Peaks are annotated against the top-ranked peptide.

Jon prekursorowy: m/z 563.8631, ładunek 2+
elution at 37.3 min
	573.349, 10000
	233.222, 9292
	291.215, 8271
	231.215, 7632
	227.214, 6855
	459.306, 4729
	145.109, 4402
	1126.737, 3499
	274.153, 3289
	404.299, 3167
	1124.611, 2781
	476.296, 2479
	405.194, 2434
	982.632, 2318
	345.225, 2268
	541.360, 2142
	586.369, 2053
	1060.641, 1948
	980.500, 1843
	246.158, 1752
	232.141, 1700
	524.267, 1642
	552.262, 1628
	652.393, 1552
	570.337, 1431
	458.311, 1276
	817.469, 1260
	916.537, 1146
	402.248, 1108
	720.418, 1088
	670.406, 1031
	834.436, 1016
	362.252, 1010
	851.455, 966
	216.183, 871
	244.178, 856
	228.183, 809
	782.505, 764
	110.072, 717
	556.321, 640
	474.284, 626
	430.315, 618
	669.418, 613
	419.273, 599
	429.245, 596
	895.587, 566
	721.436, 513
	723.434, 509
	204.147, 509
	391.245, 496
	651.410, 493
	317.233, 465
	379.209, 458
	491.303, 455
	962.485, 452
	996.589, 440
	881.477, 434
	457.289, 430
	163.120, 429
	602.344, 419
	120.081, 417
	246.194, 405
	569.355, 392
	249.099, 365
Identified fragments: 291.22 = y1+ +K(+144.10) | 404.30 = y2+ +L | 541.36 = y3+ +H | 669.42 = y4+ +Q | 782.51 = y5+ +I | 895.59 = y6+ +L | 232.14 = b1+ +(+144.10)-S | 345.23 = b2+ +L | 458.31 = b3+ +I | 586.37 = b4+ +Q | 723.43 = b5+ +H | 651.41 = y4-H2O+ | 652.39 = y4-NH3+ | 204.15 = a1+ | 317.23 = a2+ | 430.32 = a3+ | 379.21 = int IQH | 110.07 = imm. H | 145.11 = whole tag
Assignment: (+144.10)-SLIQHLK(+144.10) (99%)
Elemental formula: C46[13C]6H91N13[15N]2O12
Matched intensity: 28%
Cleavages seen: 6 of 6
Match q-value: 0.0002
Measured neutral mass: 1125.712 Da
Looks chimeric with: (+144.10)-EMFPGQK(+144.10)/2 at m/z 562.80, with 405.19 = b2+ | 419.27 = y2+ | 476.30 = y3+ | 552.26 = b3+ | 573.35 = y4+ | 720.42 = y5+ | 851.46 = y6+

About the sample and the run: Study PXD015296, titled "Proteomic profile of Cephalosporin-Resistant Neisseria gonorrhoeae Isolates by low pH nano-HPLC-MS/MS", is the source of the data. The sample comes from Neisseria gonorrhoeae. Protease for the digest: trypsin. Recorded on Q Exactive.